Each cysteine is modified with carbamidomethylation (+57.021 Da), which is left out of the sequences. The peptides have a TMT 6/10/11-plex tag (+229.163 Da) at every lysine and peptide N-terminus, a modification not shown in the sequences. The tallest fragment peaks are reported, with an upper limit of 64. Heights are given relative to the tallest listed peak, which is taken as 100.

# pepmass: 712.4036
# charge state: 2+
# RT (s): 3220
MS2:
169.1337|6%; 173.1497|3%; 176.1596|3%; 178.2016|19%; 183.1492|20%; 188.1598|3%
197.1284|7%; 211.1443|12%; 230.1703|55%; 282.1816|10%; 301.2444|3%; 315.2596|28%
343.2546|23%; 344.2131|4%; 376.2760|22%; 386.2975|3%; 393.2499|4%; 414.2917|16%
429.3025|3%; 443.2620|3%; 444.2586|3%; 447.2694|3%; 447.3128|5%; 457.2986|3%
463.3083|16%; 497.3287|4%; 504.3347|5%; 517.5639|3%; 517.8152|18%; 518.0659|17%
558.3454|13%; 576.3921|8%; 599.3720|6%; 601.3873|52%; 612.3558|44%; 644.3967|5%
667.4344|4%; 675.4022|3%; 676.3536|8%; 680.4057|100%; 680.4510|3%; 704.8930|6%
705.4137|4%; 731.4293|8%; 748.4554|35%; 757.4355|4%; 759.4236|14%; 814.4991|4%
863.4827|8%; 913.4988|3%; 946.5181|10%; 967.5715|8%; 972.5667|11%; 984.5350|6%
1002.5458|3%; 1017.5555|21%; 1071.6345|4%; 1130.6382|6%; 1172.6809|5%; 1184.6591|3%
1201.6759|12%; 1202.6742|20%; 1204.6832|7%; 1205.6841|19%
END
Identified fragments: 376.2760 is y_1 | 447.3128 is y_2 | 504.3347 is y_3 | 601.3873 is y_4 | 748.4554 is y_5 | 863.4827 is y_6 | 343.2546 is b_1 | 414.2917 is b_2 | 676.3536 is b_4 | 429.3025 is y_2-H2O | 731.4293 is y_5-NH3 | 946.5181 is y_7-CH4SO | 1017.5555 is y_8-CH4SO | 497.3287 is b_3-CH4SO | 612.3558 is b_4-CH4SO | 759.4236 is b_5-CH4SO | 913.4988 is b_7-CH4SO | 984.5350 is b_8-CH4SO | 315.2596 is a_1 | 386.2975 is a_2 | 680.4057 is prec-CH4SO++ | 230.1703 is tag ion
Candidate: IAM[Oxidation]DFPGAK (prob. 0.99)
PTMs: oxidation on M3 | Molecular formula: C59[13C]8H108N12[15N]2O17S | Calculated mass: 1422.7947 Da | Error: -1.4 ppm | Share of listed intensity explained: 60% | Bonds covered: 8 of 8

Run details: Origin (species): Mus musculus. Experimental condition: run type: fraction series; material: liver; genotype: Hlcs floxed; time: 24 h fasted; tmt mix: eGFP-injected control and iCre-injected Hlcs liver knockout; fraction: 6. Cleavage enzyme: trypsin. How were the spectra acquired? On Orbitrap Fusion Lumos, using HCD.